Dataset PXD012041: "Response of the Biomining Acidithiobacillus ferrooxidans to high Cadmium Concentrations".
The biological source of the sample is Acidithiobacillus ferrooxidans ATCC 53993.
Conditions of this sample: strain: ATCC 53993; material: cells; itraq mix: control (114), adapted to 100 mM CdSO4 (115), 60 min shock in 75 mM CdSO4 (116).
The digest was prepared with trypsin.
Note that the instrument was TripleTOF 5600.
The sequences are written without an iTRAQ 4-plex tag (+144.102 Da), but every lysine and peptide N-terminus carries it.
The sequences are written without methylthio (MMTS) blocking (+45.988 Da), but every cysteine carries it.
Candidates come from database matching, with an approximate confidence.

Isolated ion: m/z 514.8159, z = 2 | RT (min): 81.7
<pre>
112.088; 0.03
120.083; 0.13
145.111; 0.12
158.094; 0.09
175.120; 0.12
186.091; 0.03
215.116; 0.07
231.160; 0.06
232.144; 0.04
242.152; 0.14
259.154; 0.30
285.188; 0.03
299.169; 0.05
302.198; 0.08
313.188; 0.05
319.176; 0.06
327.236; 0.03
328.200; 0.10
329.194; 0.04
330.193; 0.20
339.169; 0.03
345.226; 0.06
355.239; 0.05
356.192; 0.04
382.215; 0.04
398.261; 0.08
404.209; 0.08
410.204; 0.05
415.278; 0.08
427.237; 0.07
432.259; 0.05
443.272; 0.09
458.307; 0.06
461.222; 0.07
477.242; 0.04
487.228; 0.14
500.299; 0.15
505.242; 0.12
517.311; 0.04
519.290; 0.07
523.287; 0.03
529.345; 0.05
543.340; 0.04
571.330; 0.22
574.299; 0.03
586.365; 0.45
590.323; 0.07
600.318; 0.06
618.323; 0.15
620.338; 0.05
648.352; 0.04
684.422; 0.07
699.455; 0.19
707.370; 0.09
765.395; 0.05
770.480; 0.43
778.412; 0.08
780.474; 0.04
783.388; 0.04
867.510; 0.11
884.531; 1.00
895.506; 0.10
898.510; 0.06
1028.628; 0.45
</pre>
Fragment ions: y1+ +R at 175.120; y2+ +G at 232.144; y3+ +L at 345.226; y4+ +I at 458.307; y5+ +A at 529.345; y6+ +G at 586.365; y7+ +I at 699.455; y8+ +A at 770.480; b1+ +N at 259.154; b2+ +A at 330.193; b3+ +I at 443.272; b4+ +G at 500.299; b5+ +A at 571.330; b6+ +I at 684.422; y1-NH3+ at 158.094; y2-NH3+ at 215.116; y3-NH3+ at 328.200; b7-NH3+ at 780.474; a1+ at 231.160; a2+ at 302.198; a3+ at 415.278; a5+ at 543.340; internal-AIG at 242.152; internal-AIGA at 313.188; imm R-NH3 at 112.088; whole tag at 145.111
Candidate peptides:
#1 NAIGAILGR | firm
PTMs: only the fixed ones | Theoretical neutral mass: 1027.6260 Da | Error: -8.5 ppm | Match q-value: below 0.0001 | Source protein: Nucleoside diphosphate kinase (ndk, B5EJE9) | Residues: 18-26 | Measured neutral mass: 1027.617 Da | Residues whose order the peaks leave open: none